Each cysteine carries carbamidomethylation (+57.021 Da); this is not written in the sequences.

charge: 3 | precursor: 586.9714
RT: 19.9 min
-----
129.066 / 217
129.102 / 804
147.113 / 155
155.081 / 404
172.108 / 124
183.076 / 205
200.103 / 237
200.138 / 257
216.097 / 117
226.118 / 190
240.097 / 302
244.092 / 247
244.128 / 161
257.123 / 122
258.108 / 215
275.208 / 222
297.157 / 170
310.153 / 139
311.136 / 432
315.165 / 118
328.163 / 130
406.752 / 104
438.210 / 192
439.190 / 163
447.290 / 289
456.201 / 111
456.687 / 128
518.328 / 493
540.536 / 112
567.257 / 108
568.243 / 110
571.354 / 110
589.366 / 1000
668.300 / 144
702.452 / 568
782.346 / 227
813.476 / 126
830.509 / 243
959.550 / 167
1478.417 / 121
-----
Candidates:
- QAQQETNEQIAATAKK [very strong]
Formula: C72H123N23O28 | Calculated monoisotopic mass: 1757.8908 Da | Cleavages seen: 10 of 15 | Observed mass: 1757.892 Da | Stretches of unproven order: Q1-A2, Q4-N7, T13-A14
Peaks accounted for: 589.366 y(6), 129.102 y(1)-H2O, 702.452 y(7), 518.328 y(5), 311.136 b(3)-NH3, 240.097 internal QE-H2O, 447.290 y(4), 200.138 internal AK, 244.092 internal NE, 830.509 y(8), 200.103 b(2), 782.346 b(7)-H2O, 275.208 y(2), 258.108 internal QE, 183.076 b(2)-NH3, 438.210 b(4)-H2O, 226.118 internal AAT-H2O, 959.550 y(9), 439.190 b(4)-NH3, 244.128 internal AAT, 147.113 y(1), 668.300 b(6)-H2O, 310.153 b(3)-H2O, 328.163 b(3), 813.476 y(8)-NH3, 172.108 a(2), 257.123 internal QQ, 315.165 internal AATA, 216.097 internal TN, 571.354 y(6)-H2O, 567.257 b(5)-H2O, 406.752 y(8)-H2O^2

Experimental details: For digestion, trypsin was used. The peptide ions were fragmented by HCD; the mass spectrometer was Q Exactive.